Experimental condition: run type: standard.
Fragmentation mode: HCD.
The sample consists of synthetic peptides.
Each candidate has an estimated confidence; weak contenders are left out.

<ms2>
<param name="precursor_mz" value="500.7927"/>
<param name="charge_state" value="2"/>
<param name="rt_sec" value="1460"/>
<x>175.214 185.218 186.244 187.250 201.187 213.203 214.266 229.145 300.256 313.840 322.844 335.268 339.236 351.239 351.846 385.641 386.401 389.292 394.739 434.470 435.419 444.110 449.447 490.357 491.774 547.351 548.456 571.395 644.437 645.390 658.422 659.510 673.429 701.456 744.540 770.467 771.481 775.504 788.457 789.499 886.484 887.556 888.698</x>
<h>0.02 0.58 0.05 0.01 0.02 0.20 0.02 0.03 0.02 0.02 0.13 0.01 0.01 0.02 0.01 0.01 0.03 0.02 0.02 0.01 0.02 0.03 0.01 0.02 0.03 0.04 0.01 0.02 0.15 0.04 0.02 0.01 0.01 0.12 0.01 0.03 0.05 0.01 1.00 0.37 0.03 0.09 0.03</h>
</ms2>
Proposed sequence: LVSGPGTTLR
Match confidence: possible
Lower-ranked matches: -
Measured neutral mass: 999.571 Da
Ion assignments: nothing assigned